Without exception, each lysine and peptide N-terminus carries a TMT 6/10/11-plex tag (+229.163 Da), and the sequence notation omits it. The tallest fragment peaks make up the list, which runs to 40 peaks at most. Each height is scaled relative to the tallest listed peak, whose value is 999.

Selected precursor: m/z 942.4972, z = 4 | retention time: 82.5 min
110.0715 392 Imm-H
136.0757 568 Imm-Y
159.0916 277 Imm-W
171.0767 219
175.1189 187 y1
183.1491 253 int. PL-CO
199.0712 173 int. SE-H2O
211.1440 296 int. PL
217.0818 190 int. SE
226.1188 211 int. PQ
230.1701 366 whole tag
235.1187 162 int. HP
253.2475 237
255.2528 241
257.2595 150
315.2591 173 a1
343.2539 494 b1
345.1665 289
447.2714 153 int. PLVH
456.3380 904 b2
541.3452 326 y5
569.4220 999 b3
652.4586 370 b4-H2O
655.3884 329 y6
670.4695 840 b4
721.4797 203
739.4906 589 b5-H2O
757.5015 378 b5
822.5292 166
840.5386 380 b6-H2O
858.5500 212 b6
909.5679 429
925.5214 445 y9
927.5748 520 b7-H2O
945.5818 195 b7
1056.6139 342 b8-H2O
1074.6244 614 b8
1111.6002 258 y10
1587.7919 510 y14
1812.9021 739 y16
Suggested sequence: ILLTSTSEVYGDPLVHPQPESYWGNVNPIGVR (confidence 0.90)
Mass error: +0.7 ppm; Bond coverage: 15 of 31; Precursor neutral mass: 3765.960 Da; Order taken from the database: V9-H16, P17-Q18, P19-Y22, G24-V26, P28-V31

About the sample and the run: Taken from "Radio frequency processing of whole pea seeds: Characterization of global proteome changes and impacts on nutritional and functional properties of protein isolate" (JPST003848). The sample comes from Lathyrus oleraceus subsp. oleraceus. Experimental condition: material: seed protein isolate. Protein cleavage by trypsin. Data acquired on Q Exactive.